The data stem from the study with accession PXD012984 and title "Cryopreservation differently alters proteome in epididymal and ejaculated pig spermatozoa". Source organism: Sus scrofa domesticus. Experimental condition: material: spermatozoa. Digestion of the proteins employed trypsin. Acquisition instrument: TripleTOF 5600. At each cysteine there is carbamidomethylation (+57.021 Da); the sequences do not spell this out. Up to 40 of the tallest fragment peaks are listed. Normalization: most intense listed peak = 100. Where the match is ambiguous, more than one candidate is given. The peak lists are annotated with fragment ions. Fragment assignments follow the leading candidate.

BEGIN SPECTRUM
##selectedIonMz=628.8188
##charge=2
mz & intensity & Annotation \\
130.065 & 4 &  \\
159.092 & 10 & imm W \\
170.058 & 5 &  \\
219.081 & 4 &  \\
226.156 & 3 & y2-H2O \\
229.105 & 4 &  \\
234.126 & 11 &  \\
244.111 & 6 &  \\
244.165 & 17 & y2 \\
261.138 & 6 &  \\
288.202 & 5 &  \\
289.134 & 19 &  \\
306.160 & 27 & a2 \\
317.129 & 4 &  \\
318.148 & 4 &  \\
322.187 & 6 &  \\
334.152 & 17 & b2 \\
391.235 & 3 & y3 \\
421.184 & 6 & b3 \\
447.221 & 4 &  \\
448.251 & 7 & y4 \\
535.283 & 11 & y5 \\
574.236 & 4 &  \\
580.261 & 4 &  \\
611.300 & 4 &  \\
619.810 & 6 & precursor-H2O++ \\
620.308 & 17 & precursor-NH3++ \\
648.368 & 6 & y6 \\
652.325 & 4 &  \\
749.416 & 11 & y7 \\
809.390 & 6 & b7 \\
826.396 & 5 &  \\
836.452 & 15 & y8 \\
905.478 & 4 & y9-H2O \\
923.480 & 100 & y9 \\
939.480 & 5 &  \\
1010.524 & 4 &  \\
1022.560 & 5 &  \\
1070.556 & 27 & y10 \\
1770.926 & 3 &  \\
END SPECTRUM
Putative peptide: WFSSTLSGFPK 99%
Modified residues: none
Formula: C61H85N13O16
Monoisotopic mass: 1255.6237 Da
Mass error: -0.5 ppm
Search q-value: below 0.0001
Neutral mass: 1255.623 Da